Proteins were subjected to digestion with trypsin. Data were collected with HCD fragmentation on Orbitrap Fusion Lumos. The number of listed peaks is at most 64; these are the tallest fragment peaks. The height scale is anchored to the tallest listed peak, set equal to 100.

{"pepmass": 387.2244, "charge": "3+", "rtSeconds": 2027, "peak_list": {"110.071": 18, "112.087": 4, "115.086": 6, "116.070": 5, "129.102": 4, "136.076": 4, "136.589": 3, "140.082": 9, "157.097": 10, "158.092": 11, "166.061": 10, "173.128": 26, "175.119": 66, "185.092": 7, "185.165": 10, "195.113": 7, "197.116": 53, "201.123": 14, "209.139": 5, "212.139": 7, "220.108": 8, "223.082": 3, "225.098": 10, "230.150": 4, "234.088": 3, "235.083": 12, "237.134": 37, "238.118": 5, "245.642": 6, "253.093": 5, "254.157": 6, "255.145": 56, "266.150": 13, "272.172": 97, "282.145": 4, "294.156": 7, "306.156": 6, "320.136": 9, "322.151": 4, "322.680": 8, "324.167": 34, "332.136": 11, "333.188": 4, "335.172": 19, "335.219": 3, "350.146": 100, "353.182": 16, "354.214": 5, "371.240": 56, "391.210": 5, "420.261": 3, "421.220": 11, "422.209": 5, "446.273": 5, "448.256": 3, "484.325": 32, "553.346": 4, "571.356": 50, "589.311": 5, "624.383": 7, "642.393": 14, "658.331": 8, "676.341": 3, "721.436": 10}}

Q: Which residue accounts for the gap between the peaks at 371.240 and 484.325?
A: They sit 113.085 apart, and that matches leucine or isoleucine (L/I) (residue mass 113.084).

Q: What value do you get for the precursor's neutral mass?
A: Take the m/z, subtract 1.00728, multiply what remains by 3, and you get 1158.651 Da.

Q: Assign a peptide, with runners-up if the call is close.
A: VHSPPASLVPR 99%

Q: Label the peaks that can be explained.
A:
mz,ion
110.07,imm. H
112.09,imm. R-17
136.59,y2^2
157.10,internal SP-28
158.09,y1-17
173.13,internal SL-28
175.12,y1
185.09,internal SP
195.11,internal PP
201.12,internal SL
209.14,a2
225.10,internal HS
237.13,b2
255.15,y2-17
266.15,internal PPA
272.17,y2
282.15,internal SPP
306.16,b3-18
322.15,internal HSP
324.17,b3
353.18,internal SPPA
354.21,y3-17
371.24,y3
421.22,b4
484.33,y4
553.35,y5-18
571.36,y5
589.31,b6
624.38,y6-18
642.39,y6
658.33,b7-18
676.34,b7
721.44,y7-18

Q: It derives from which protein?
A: Mini-chromosome maintenance complex-binding protein (MCMBP, Q9BTE3), residues 296 to 306.